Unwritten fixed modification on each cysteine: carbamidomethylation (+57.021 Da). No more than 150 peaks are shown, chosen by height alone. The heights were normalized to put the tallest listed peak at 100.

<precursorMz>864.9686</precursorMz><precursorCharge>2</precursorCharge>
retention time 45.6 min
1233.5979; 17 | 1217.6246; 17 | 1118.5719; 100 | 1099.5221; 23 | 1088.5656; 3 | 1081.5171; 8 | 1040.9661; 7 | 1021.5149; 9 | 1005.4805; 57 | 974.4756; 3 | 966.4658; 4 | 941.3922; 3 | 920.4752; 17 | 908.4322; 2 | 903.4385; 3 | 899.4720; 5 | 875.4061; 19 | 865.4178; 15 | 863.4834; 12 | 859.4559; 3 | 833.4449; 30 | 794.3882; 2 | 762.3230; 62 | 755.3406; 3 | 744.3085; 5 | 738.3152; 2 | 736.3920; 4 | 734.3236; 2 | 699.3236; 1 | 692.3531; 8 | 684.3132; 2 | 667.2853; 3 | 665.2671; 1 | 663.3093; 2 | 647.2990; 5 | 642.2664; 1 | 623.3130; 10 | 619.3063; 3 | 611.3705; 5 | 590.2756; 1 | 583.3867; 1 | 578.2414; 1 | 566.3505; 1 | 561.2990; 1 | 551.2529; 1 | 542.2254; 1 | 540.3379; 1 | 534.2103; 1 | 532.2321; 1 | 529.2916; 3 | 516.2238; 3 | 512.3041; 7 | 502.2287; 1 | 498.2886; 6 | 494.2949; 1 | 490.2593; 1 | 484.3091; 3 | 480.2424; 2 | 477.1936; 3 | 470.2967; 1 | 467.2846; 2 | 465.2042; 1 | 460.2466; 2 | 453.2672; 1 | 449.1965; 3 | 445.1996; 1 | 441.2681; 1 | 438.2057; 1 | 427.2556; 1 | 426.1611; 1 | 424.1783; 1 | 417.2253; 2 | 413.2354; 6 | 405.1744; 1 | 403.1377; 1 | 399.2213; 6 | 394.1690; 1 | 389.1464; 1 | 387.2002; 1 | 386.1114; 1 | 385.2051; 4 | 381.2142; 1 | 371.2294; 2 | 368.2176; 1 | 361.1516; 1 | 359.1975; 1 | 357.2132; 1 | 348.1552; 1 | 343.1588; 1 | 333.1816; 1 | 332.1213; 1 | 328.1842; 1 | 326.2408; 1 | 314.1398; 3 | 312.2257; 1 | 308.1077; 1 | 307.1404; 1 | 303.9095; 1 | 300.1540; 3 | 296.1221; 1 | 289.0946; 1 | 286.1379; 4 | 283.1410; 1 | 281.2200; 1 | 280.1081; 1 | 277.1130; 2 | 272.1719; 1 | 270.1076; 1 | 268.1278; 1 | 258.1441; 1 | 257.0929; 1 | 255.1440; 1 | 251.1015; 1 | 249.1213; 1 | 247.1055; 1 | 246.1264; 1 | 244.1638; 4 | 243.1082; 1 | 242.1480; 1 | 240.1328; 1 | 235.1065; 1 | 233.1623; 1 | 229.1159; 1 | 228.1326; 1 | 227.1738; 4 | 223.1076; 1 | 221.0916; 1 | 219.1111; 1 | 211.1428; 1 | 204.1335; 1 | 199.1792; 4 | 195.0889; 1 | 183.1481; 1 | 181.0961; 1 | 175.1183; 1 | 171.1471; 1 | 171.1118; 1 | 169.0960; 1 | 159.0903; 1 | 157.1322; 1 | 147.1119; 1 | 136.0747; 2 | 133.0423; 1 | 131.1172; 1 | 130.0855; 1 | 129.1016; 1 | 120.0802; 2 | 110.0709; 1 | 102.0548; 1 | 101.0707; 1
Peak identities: y10 = 1118.5719 | y9 = 1005.4805 | y11 = 1217.6246 | y6 = 692.3531 | b5 = 512.3041 | internal LADV = 399.2213 | b4 = 413.2354 | b6 = 611.3705 | internal PSEYGL = 647.2990 | internal ADV = 286.1379 | y2 = 244.1638 | b2 = 227.1738 | internal ADVV = 385.2051 | a2 = 199.1792 | internal YGLD = 449.1965 | internal PSEY = 477.1936 | y5 = 529.2916 | internal LAD = 300.1540 | a5 = 484.3091 | y8 = 908.4322 | immonium Y = 136.0747 | b5-H2O = 494.2949 | y1-H2O = 129.1016 | internal VVI = 312.2257 | internal IP = 211.1428 | internal IP-CO = 183.1481 | internal GL = 171.1118 | y1 = 147.1119 | internal LD = 229.1159 | internal YG = 221.0916 | immonium E = 102.0548 | y1-NH3 = 130.0855
Likeliest peptide: LLADVVIPSEYGLDPK (prob. 99%)
Mods: none
Monoisotopic mass: 1727.9346 Da
Precursor error: -6.9 ppm
Bond coverage: 10 of 15
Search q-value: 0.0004
From protein: Inositol hexakisphosphate and diphosphoinositol-pentakisphosphate kinase (PPAR00522_LOCUS9861, A0A7S0UVY2)
Residues: 156-171
Observed mass: 1727.923 Da

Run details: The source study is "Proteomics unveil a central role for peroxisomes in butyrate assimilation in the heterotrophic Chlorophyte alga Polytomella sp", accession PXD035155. Species sampled: Polytomella sp. SAG 198.80. Sample details: strain: SAG 198.80; material: cells; medium: HAP medium with acetate (1 gC/L); time: exponential growth phase. The digesting enzyme was trypsin. Acquisition instrument: Q Exactive HF.